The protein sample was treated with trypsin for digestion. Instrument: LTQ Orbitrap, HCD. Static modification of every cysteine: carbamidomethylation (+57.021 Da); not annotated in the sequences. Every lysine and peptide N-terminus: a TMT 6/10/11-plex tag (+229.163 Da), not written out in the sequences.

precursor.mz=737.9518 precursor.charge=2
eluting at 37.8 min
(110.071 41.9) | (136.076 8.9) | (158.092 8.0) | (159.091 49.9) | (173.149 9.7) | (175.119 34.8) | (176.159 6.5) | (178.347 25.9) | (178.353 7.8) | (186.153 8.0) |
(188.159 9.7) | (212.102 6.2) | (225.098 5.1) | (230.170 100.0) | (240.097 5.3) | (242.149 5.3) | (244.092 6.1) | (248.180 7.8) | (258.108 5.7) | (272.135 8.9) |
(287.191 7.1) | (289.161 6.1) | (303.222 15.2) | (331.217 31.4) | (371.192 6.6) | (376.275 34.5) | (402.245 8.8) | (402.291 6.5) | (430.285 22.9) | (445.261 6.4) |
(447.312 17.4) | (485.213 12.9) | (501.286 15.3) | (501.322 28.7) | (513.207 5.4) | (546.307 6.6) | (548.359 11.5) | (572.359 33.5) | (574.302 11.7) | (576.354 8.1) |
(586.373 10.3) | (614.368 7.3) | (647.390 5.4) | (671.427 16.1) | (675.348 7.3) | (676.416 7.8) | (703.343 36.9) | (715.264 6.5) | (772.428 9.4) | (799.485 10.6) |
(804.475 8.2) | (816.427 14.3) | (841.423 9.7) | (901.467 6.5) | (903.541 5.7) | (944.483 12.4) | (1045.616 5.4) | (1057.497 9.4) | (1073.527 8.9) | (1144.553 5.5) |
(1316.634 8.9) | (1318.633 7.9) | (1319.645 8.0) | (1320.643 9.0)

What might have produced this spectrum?
  TVAAVQQTAK | very high

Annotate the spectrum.
230.170 intact tag, 242.149 int(VAA), 303.222 a(1), 331.217 b(1), 376.275 y(1), 402.291 a(2), 430.285 b(2), 447.312 y(2), 501.322 b(3), 548.359 y(3), 572.359 b(4), 671.427 b(5), 676.416 y(4), 799.485 b(6), 804.475 y(5), 903.541 y(6), 1045.616 y(8)

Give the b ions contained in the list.
b1, b2, b3, b4, b5 and b6.